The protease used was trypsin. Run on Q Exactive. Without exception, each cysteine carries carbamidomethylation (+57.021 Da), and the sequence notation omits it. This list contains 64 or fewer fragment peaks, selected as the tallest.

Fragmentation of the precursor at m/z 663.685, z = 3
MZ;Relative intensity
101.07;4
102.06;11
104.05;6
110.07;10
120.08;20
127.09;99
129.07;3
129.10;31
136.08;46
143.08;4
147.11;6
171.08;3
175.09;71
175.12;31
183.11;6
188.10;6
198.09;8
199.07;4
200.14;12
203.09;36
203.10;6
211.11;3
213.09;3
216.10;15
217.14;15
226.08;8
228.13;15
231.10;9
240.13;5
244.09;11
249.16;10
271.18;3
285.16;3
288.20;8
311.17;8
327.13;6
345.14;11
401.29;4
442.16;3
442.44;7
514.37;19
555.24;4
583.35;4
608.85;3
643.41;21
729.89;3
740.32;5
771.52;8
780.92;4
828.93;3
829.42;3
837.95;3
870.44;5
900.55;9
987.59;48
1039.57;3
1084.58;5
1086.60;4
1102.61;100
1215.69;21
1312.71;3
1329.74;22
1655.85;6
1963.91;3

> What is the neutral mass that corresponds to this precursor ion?
1988.033 Da = 3 × (m/z − 1.00728).

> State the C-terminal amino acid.
Residue: arginine (R).

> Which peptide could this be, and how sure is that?
AMINTENLN[Deamidated]SEKELILR, 99%

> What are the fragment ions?
1102.61 (y9) | 175.09 (a2) | 987.59 (y8) | 203.09 (b2) | 175.12 (y1) | 1329.74 (y11) | 643.41 (y5) | 1215.69 (y10) | 514.37 (y4) | 228.13 (int(IN)) | 216.10 (int(NT)) | 200.14 (int(IN-CO)) | 345.14 (int(NTE)) | 244.09 (int(EN)) | 102.06 (E immonium) | 231.10 (int(TE)) | 900.55 (y7) | 288.20 (y2) | 198.09 (int(NT-H2O)) | 226.08 (int(EN-H2O)) | 771.52 (y6) | 203.10 (int(TE-CO)) | 1655.85 (y14-H2O) | 104.05 (M immonium) | 327.13 (int(NTE-H2O)) | 188.10 (int(NT-CO)) | 1084.58 (y9-H2O) | 401.29 (y3) | 213.09 (int(TE-H2O)) | 729.89 (y12++) | 1312.71 (y11-NH3) | 271.18 (y2-NH3) | 828.93 (y14-NH3++)

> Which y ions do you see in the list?
y1, y2, y3, y4, y5, y6, y7, y8, y9, y10, y11 and y12.